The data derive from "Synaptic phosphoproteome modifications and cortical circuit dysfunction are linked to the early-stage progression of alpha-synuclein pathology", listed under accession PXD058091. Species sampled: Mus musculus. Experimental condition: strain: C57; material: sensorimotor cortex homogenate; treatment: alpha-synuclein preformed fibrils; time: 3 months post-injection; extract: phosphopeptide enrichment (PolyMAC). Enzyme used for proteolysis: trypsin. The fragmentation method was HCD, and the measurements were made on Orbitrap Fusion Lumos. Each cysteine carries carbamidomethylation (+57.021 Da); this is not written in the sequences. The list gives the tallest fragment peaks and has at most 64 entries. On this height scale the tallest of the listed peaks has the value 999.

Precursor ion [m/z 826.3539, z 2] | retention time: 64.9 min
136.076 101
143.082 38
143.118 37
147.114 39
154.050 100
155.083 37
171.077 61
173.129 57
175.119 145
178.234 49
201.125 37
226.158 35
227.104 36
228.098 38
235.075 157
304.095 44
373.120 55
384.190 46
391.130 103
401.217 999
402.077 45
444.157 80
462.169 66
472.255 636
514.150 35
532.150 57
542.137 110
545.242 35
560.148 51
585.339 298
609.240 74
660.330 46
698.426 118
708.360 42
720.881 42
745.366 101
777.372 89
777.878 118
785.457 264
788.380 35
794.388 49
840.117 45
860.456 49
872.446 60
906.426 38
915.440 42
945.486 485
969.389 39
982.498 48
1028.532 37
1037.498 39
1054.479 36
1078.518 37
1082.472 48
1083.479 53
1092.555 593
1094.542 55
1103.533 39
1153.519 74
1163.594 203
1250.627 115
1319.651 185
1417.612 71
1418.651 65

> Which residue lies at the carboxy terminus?
R = arginine.

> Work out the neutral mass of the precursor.
Neutral mass = 2 × (m/z − 1.00728) = 1650.693 Da.

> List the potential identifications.
SM[+15.9949]S[+79.9663]SAFCSLLAPER
Match probability: 99%

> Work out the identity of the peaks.
401.217 = y3, 472.255 = y4, 1092.555 = y9, 945.486 = y8, 585.339 = y5, 785.457 = y7, 1163.594 = y10, 1319.651 = y12-H3PO4, 235.075 = b2, 175.119 = y1, 698.426 = y6, 1250.627 = y11, 542.137 = b5-H2O, 391.130 = b4-H3PO4, 609.240 = b6-H3PO4, 1153.519 = b11-H3PO4, 462.169 = b5-H3PO4, 171.077 = b2-CH4SO, 173.129 = internal SL-CO, 532.150 = a5, 1083.479 = b10-H3PO4 M+1, 560.148 = b5, 1082.472 = b10-H3PO4, 384.190 = y3-NH3, 660.330 = y12-H3PO4++, 402.077 = b3, 304.095 = b3-H3PO4, 969.389 = b9-H3PO4, 201.125 = internal SL, 227.104 = internal PE

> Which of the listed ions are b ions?
b2, b3 and b5.

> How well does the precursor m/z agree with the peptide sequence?
The mass error is +9.0 ppm, as the calculated m/z is 826.3464.

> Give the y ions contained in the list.
y1, y3, y4, y5, y6, y7, y8, y9, y10 and y11.